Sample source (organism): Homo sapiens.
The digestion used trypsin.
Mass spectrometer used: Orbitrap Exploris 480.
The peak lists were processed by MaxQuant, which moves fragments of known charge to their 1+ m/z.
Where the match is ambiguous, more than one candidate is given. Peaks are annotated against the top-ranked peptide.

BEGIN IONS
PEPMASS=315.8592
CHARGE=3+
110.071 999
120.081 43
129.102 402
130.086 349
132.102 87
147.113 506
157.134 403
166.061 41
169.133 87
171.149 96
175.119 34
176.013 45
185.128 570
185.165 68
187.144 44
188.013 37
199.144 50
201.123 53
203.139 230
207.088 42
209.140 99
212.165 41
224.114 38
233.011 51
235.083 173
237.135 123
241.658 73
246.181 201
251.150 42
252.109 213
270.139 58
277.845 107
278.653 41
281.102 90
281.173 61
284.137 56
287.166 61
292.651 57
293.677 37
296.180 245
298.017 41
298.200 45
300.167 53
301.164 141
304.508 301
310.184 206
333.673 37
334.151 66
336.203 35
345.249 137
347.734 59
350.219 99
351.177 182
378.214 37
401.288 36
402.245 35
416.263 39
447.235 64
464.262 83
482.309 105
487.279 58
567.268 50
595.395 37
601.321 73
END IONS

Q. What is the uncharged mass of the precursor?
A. By the relation M = (m/z − 1.00728) × 3, M is 944.556 Da.

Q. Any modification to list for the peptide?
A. Nope.

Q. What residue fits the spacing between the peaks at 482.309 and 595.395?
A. The match is leucine or isoleucine (L/I): gap 113.086, residue mass 113.084.

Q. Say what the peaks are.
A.
110.071,Imm-H
129.102,y1-H2O
130.086,y1-NH3
147.113,y1
171.149,internal VV-CO
199.144,internal VV
209.140,internal HV-CO
224.114,a2
235.083,b2-NH3
237.135,internal HV
241.658,y4(2+)
246.181,y2
251.150,internal LH
252.109,b2
277.845,y7(3+)
292.651,b5-NH3(2+)
298.200,y5(2+)
301.164,b5(2+)
310.184,prec-NH3(3+)
334.151,b3-NH3
336.203,internal HVV
345.249,y3
347.734,y6(2+)
350.219,internal HVL
351.177,b3
416.263,y7(2+)
447.235,b4-NH3
464.262,b4
482.309,y4
487.279,internal HVLH
595.395,y5
601.321,b5

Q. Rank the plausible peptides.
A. NHVLHVVK
Confidence: near certain
Other contenders: n/a